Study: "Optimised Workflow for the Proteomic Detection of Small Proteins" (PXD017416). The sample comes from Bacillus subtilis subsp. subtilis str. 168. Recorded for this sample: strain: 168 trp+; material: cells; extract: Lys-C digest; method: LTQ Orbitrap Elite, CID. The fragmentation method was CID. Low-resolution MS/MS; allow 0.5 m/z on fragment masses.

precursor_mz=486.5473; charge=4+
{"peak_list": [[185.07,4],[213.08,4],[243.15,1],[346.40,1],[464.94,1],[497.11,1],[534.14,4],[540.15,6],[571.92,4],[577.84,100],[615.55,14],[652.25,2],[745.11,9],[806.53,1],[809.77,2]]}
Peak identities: 577.84 is y15 3+, 615.55 is y16 3+, 745.11 is y13 2+, 540.15 is y14 3+, 213.08 is b2, 534.14 is y14-H2O 3+, 185.07 is a2
Interpretation: VLLESVLRQVDGFVIKK 0.90
PTMs: none; Molecular formula: C90H155N23O24; Intensity explained: 91%; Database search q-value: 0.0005; Protein: Aconitate hydratase A (citB, P09339); Position in protein: 51-67; Organism: Bacillus subtilis; Measured neutral mass: 1942.160 Da; Order taken from the database: S5-K17